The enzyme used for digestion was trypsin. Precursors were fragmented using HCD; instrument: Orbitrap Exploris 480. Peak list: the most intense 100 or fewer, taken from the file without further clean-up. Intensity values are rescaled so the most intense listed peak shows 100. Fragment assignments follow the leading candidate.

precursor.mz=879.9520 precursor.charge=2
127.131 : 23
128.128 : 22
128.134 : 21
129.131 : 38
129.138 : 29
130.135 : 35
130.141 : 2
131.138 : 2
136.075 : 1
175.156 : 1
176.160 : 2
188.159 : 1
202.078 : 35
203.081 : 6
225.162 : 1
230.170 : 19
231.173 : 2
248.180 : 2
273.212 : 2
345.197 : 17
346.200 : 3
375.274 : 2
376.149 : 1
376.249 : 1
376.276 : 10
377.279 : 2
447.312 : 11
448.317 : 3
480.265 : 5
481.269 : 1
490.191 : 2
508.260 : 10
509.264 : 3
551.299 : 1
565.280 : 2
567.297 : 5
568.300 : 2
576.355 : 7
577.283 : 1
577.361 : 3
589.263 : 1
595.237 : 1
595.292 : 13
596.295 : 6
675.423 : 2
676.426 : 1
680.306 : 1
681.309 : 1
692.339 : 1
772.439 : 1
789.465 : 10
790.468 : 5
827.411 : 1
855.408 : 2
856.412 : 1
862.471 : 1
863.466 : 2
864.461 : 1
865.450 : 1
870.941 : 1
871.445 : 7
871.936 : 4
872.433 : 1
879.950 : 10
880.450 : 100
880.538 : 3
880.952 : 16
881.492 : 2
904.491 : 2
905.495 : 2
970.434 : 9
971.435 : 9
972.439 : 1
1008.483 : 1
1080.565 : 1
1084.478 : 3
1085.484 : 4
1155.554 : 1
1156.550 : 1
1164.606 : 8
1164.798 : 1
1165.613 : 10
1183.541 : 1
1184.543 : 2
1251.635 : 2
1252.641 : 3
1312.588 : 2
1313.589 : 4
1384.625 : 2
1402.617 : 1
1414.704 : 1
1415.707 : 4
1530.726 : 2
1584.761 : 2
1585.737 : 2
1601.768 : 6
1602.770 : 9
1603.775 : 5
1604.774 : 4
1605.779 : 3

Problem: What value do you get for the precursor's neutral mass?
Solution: 1757.889 Da, from (m/z − 1.00728) × 2.

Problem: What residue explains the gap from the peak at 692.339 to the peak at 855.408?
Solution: They sit 163.069 apart, and that matches tyrosine (Y) (residue mass 163.063).

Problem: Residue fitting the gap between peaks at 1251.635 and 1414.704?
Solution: Observed difference: 163.069. Matching residue: tyrosine (Y). Residue mass: 163.063.

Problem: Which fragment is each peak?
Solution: 376.28 [y1+]; 447.31 [y2+]; 576.36 [y3+]; 675.42 [y4+]; 789.47 [y5+]; 904.49 [y6+]; 1164.61 [y8+]; 1251.64 [y9+]; 1414.70 [y10+]; 345.20 [b1+]; 508.26 [b2+]; 595.29 [b3+]; 692.34 [b4+]; 855.41 [b5+]; 970.43 [b6+]; 1084.48 [b7+]; 1183.54 [b8+]; 1312.59 [b9+]; 772.44 [y5-NH3+]; 577.28 [b3-H2O+]; 480.27 [a2+]; 567.30 [a3+]; 827.41 [a5+]; 1155.55 [a8+]; 870.94 [prec-H2O++]; 871.45 [prec-NH3++]; 879.95 [prec++]; 376.15 [internal PYD]; 490.19 [internal PYDN]; 589.26 [internal PYDNV]; 136.08 [imm. Y]; 230.17 [whole tag]; 127.13 [reporter ion]; 128.13 [reporter ion]; 128.13 [reporter ion]; 129.13 [reporter ion]; 129.14 [reporter ion]; 130.14 [reporter ion]; 130.14 [reporter ion]; 131.14 [reporter ion]; 231.17 [whole tag 13C]; 346.20 [b1+ 13C]; 377.28 [y1+ 13C]; 448.32 [y2+ 13C]; 481.27 [a2+ 13C]; 509.26 [b2+ 13C]; 568.30 [a3+ 13C]; 577.36 [y3+ 13C]; 596.30 [b3+ 13C]; 676.43 [y4+ 13C]; 790.47 [y5+ 13C]; 856.41 [b5+ 13C]; 905.50 [y6+ 13C]; 971.44 [b6+ 13C]; 972.44 [b6+ 13C2]; 1085.48 [b7+ 13C]; 1156.55 [a8+ 13C]; 1165.61 [y8+ 13C]

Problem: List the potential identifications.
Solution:
1. (tmt)-DYSPYDNVEAK(tmt) 0.99

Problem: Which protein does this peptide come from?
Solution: Proline-specific endopeptidase (EG352_16200, A0AAD0YXM0, Chryseobacterium indologenes), residues 596 to 606; number of other genes with the same peptide: 2.

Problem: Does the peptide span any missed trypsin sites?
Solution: Missed cleavages: none.

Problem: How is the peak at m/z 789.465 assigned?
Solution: m/z 789.465: y5+, the last 5 residues (NVEAK), charge 1+.

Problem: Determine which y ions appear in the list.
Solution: y1, y2, y3, y4, y5, y6, y8, y9 and y10.